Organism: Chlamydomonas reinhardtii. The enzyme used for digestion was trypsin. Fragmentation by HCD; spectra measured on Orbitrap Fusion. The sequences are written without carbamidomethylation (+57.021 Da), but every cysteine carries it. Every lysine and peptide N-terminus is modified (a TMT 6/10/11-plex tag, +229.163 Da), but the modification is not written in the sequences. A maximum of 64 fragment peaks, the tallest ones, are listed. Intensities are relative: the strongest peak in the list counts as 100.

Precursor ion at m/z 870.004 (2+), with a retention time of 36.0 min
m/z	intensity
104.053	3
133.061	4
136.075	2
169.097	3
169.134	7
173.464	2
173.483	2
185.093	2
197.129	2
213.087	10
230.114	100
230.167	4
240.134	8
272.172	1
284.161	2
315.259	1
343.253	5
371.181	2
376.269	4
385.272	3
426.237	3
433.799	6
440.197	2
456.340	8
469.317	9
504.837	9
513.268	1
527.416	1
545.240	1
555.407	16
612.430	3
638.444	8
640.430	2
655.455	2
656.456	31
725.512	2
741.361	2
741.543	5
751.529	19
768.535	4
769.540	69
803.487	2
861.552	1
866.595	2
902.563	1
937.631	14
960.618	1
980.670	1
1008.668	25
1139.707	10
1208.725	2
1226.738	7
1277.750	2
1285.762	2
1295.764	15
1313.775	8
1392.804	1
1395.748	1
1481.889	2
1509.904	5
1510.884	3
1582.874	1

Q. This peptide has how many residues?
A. 15 residues.

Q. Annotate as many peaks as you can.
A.
- 133.061: y_1+ +N
- 230.114: y_2+ +P
- 426.237: y_4+ +PV
- 513.268: y_5+ +S
- 343.253: b_1+ +L
- 456.340: b_2+ +L
- 555.407: b_3+ +V
- 656.456: b_4+ +T
- 769.540: b_5+ +L
- 866.595: b_6+ +P
- 937.631: b_7+ +A
- 1008.668: b_8+ +A
- 1139.707: b_9+ +M
- 1226.738: b_10+ +S
- 1313.775: b_11+ +S
- 1509.904: b_13+ +PV
- 213.087: y_2-NH3+
- 638.444: b_4-H2O+
- 751.529: b_5-H2O+
- 1208.725: b_10-H2O+
- 1295.764: b_11-H2O+
- 1392.804: b_12-H2O+
- 315.259: a_1+
- 527.416: a_3+
- 741.543: a_5+
- 980.670: a_8+
- 169.097: int. PA
- 169.134: int. PV-CO
- 185.093: int. SP
- 197.129: int. PV
- 240.134: int. PAA
- 284.161: int. SPV
- 545.240: int. PAAMSS
- 104.053: immonium M

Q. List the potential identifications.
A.
1. LLVTLPAAMSSPVPN [0.99]

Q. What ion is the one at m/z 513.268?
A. Peak at m/z 513.268, assigned y_5+: the last 5 residues (SPVPN), charge 1+.

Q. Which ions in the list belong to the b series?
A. b1, b2, b3, b4, b5, b6, b7, b8, b9, b10, b11 and b13.